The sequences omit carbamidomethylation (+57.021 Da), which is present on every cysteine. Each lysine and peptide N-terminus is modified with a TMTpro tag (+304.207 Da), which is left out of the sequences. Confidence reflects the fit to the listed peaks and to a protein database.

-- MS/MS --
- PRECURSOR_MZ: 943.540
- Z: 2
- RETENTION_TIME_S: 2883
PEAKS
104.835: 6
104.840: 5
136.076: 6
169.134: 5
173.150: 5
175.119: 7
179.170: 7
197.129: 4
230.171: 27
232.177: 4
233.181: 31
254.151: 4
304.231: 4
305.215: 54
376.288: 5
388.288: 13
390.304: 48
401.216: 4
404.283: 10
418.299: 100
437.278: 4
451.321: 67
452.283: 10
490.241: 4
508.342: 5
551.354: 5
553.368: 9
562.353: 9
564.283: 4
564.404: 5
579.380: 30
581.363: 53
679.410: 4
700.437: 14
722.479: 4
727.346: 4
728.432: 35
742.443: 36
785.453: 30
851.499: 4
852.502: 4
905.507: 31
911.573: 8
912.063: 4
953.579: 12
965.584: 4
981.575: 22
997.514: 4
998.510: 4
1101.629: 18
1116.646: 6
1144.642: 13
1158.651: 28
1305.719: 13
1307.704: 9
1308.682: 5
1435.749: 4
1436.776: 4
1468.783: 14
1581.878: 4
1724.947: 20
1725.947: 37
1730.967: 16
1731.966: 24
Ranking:
* IYFGPVYYQK	very high
Modifications: only the fixed ones
Cleavages seen: 8 of 9
Source protein: DNA-directed RNA polymerase III subunit RPC2 (POLR3B, Q9NW08)
Taxon: Homo sapiens
Neutral mass: 1885.065 Da
Residues whose order the peaks leave open: P5-V6
Fragment ions: 136.076: imm(Y), 169.134: PV-CO internal, 197.129: PV internal, 254.151: GPV internal, 305.215: whole tag, 390.304: a1, 401.216: FGPV internal, 418.299: b1, 451.321: y1, 553.368: a2, 562.353: y2-NH3, 579.380: y2, 581.363: b2, 700.437: a3, 728.432: b3, 742.443: y3, 785.453: b4, 905.507: y4, 953.579: a6, 981.575: b6, 1101.629: y6, 1116.646: a7, 1144.642: b7, 1158.651: y7, 1305.719: y8, 1307.704: b8, 1435.749: b9, 1468.783: y9

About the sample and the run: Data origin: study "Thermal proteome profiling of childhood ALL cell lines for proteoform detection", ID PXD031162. The sample was sourced from Homo sapiens. Sample details: material: cells; health: childhood B cell precursor acute lymphoblastic leukemia; extract: soluble protein after heat treatment; fraction: 56. enzyme=trypsin. The instrument in this experiment was Q Exactive HF; ions were fragmented by HCD.